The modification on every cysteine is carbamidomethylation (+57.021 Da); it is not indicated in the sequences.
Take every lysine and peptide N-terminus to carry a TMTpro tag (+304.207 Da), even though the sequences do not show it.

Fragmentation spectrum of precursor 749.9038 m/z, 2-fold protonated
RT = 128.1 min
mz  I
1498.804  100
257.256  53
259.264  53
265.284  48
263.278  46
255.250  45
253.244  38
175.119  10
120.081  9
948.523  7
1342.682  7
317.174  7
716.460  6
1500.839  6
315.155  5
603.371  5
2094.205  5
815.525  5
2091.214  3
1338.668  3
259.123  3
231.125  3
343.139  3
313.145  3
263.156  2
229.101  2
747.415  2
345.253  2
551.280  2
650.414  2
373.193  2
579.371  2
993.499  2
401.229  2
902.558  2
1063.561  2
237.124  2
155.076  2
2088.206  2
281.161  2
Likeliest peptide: MDASLGNLFAR
Confidence: high
Calculated monoisotopic mass: 1497.7934 Da | Intensity explained: 26% | Cleavages seen: 4 of 10 | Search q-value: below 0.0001 | From protein: FAM3 metabolism regulating signaling molecule C (Fam3c, G3IDN7) | Protein positions: 31-41 | Protein's organism: Cricetulus griseus | Precursor neutral mass: 1497.793 Da
Identified fragments:
- immonium F, 120.081
- y1, 175.119
- b2, 551.280
- y9, 948.523
- b7, 993.499
- y10, 1063.561
- parent, 1498.804

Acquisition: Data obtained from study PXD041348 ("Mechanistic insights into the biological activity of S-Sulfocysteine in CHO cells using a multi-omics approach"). Organism: Cricetulus griseus. The digest was prepared with trypsin. The instrument used was timsTOF Pro.